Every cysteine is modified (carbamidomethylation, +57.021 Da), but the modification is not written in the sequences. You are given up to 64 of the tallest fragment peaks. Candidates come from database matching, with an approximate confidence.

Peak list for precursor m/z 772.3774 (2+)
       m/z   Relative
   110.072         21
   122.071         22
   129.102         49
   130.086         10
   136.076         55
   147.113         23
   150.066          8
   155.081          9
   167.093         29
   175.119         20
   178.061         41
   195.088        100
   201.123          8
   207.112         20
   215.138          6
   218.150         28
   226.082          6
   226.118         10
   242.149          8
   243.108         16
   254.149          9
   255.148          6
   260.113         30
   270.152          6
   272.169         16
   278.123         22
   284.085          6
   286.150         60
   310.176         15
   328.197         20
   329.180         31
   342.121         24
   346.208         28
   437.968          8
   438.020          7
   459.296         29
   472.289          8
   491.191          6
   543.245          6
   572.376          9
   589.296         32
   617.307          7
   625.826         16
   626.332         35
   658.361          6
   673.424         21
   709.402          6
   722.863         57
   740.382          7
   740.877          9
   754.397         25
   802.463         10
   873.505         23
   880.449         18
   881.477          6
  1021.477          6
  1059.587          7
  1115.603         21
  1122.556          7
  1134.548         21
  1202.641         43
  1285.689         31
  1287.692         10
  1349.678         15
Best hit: GHM(ox)SGGQAETLLQAK
Assignment confidence: very strong, 99%
Chemical formula: C63H106N20O23S
Error: -3.8 ppm
Share of listed intensity explained: 48%
From protein: Tyrosine-protein phosphatase non-receptor type 6 (PTPN6, P29350)
Measured neutral mass: 1542.740 Da
Order not shown by the fragments: G1-H2, G5-Q7
Annotated peaks: 110.07 [imm(H)], 129.10 [y(1)-H2O], 130.09 [y(1)-NH3], 147.11 [y(1)], 167.09 [a(2)], 195.09 [b(2)], 201.12 [y(2)-NH3], 218.15 [y(2)], 243.11 [internal GGQ], 278.12 [b(3)-CH4SO], 328.20 [y(3)-H2O], 329.18 [y(3)-NH3], 342.12 [b(3)], 346.21 [y(3)], 459.30 [y(4)], 543.25 [b(11)²⁺], 572.38 [y(5)], 673.42 [y(6)], 740.38 [precursor-CH4SO²⁺], 802.46 [y(7)], 873.51 [y(8)], 1021.48 [b(11)-CH4SO], 1115.60 [y(11)], 1134.55 [b(12)-CH4SO], 1202.64 [y(12)], 1349.68 [y(13)]

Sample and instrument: The analysed material came from Homo sapiens. Fragmentation | HCD.